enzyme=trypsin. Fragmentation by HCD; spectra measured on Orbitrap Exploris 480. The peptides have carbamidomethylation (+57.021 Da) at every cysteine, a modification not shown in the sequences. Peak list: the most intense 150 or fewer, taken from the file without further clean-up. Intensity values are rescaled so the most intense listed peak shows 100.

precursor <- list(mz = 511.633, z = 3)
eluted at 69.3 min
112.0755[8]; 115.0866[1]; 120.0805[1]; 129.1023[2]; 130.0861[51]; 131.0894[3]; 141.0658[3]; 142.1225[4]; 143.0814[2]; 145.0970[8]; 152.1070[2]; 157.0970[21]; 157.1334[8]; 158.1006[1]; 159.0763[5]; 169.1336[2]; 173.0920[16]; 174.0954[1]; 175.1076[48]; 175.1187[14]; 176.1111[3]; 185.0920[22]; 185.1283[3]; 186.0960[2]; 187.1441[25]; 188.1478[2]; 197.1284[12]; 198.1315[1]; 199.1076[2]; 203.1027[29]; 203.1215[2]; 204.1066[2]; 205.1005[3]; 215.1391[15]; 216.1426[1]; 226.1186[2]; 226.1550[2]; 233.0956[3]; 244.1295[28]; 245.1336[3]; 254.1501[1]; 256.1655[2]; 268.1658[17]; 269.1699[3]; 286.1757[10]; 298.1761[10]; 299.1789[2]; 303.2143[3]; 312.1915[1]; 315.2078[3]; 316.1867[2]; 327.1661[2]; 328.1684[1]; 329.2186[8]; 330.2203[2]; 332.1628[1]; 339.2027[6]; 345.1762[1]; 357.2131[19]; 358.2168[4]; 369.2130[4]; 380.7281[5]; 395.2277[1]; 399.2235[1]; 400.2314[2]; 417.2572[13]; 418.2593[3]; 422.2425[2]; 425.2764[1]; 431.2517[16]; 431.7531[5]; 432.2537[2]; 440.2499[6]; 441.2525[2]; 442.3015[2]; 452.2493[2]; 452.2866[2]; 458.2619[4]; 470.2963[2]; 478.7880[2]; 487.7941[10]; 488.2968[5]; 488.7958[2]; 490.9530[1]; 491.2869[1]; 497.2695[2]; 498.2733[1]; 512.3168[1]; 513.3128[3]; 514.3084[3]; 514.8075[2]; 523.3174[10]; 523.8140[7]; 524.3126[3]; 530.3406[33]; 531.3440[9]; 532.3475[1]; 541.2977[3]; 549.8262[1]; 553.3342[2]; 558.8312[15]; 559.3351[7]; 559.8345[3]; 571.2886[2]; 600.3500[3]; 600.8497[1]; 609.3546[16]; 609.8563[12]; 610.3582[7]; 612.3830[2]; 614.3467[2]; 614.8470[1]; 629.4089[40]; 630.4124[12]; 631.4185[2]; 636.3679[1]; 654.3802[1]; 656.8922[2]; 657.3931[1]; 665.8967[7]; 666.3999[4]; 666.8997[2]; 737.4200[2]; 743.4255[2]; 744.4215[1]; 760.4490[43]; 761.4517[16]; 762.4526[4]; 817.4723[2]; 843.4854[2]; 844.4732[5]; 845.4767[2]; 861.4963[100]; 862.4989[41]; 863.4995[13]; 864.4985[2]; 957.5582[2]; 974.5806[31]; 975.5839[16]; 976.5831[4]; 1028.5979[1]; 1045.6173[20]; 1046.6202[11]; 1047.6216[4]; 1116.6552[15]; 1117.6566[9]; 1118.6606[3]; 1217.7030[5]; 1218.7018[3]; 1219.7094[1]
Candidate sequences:
#1 TTLTAAITMVLNKR: 0.99
Formula: C66H121N19O20S
Calculated monoisotopic mass: 1531.8756 Da
Intensity explained: 85%
Cleavages seen: 12 of 13
Measured neutral mass: 1531.877 Da
Stretches of unproven order: none
Assigned peaks: y1 +R = 175.12, y2 +K = 303.21, y3 +N = 417.26, y4 +L = 530.34, y5 +V = 629.41, y5++ = 315.21, y6 +M = 760.45, y6++ = 380.73, y7 +T = 861.50, y7++ = 431.25, y8 +I = 974.58, y8++ = 487.79, y9 +A = 1045.62, y9++ = 523.32, y10 +A = 1116.66, y10++ = 558.83, y11 +T = 1217.70, y11++ = 609.35, y12++ +L = 665.90, b2 +TT = 203.10, b3 +L = 316.19, y3-NH3 = 400.23, y4-NH3 = 513.31, y5-NH3 = 612.38, y6-NH3 = 743.43, y7-H2O = 843.49, y7-NH3 = 844.47, y7-H2O++ = 422.24, y8-NH3 = 957.56, y8-H2O++ = 478.79, y9-NH3 = 1028.60, y9-H2O++ = 514.31, y10-H2O++ = 549.83, y11-H2O++ = 600.35, y12-H2O++ = 656.89, b2-H2O = 185.09, b3-H2O = 298.18, b4-H2O = 399.22, b6-H2O = 541.30, b7-H2O = 654.38, a2 = 175.11, int. AA-CO = 115.09, int. AA = 143.08, int. TA-CO = 145.10, int. AI-CO = 157.13, int. TA = 173.09, int. AI = 185.13, int. TL-CO = 187.14, int. TL-H2O = 197.13, int. TM-CO = 205.10, int. TL = 215.14, int. TAA-H2O = 226.12, int. TM = 233.10, int. TAA = 244.13, int. AAI = 256.17, int. LTA-H2O = 268.17, int. LTA = 286.18, int. TMV = 332.16, int. LTAA = 357.21, int. TA 13C = 174.10, a2 13C = 176.11, b2-H2O 13C = 186.10, int. TL-CO 13C = 188.15, int. TL-H2O 13C = 198.13, b2 13C = 204.11, int. TL 13C = 216.14, int. TAA 13C = 245.13, int. LTA-H2O 13C = 269.17, b3-H2O 13C = 299.18, int. LTAA 13C = 358.22, y3 13C = 418.26, y7++ 13C = 431.75, y7++ 13C2 = 432.25, y8++ 13C = 488.30, y8++ 13C2 = 488.80, y9-H2O++ 13C = 514.81, y9++ 13C = 523.81, y9++ 13C2 = 524.31, y4 13C = 531.34, y4 13C2 = 532.35, y10++ 13C = 559.34, y10++ 13C2 = 559.83, y11-H2O++ 13C = 600.85, y11++ 13C = 609.86, y11++ 13C2 = 610.36, y5 13C = 630.41, y5 13C2 = 631.42, y12-H2O++ 13C = 657.39, y12++ 13C = 666.40, y12++ 13C2 = 666.90, y6 13C = 761.45, y6 13C2 = 762.45, y7-NH3 13C = 845.48, y7 13C = 862.50, y7 13C2 = 863.50, y7 13C3 = 864.50, y8 13C = 975.58, y8 13C2 = 976.58, y9 13C = 1046.62, y9 13C2 = 1047.62, y10 13C = 1117.66, y10 13C2 = 1118.66, y11 13C = 1218.70, y11 13C2 = 1219.71